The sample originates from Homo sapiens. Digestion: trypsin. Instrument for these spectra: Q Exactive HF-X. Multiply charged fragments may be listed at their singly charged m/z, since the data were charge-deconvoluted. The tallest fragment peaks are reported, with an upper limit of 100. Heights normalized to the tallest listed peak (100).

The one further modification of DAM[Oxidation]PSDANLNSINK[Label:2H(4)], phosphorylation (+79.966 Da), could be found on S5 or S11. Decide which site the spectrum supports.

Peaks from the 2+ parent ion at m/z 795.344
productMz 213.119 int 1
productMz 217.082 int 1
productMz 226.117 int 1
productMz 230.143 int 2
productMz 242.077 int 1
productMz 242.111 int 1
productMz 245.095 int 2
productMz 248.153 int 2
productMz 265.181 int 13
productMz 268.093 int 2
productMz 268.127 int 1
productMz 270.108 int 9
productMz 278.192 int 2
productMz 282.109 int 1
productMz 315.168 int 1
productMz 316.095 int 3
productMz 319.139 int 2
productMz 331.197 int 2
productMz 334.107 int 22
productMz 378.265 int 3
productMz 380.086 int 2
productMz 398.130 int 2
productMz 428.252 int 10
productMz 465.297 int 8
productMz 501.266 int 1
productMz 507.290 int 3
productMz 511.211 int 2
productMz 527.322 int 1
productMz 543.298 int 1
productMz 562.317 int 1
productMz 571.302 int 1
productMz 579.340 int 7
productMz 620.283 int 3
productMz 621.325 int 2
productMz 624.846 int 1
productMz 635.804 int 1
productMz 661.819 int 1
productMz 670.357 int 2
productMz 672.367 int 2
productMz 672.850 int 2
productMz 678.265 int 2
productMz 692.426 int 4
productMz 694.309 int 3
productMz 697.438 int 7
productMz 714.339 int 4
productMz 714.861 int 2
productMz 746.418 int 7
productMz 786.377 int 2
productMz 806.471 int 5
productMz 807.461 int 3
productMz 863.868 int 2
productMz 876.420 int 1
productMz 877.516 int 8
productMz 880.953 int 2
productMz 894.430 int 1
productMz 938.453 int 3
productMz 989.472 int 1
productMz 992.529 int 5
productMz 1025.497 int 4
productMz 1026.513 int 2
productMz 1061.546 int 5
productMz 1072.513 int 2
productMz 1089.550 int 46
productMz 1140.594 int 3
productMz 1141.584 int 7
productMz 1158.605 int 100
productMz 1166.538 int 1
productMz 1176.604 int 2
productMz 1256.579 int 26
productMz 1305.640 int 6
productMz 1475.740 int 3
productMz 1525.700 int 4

Modification site S5, peptide DAM[Oxidation]PS[Phospho]DANLNSINK[Label:2H(4)]. Checked against y4+ at 465.297, y5+ at 579.340 and y9+ at 992.529: S5 fits, no fit for S11.

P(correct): 0.99
Peak labels:
m/z 1158.605: y11-H3PO4+
m/z 1256.579: y11+
m/z 334.107: b3+
m/z 265.181: y2+
m/z 428.252: internal LNSI
m/z 270.108: b3-CH4SO+
m/z 465.297: y4+
m/z 579.340: y5+
m/z 1305.640: y12-H3PO4+
m/z 1061.546: y10-H3PO4+
m/z 992.529: y9+
m/z 806.471: y7+
m/z 692.426: y6+
m/z 378.265: y3+
m/z 620.283: y11-NH3++
m/z 316.095: b3-H2O+
m/z 380.086: internal PS[Phospho]D
m/z 245.095: internal M[Oxidation]P
m/z 248.153: y2-NH3+
m/z 315.168: internal LNS
m/z 562.317: y5-NH3+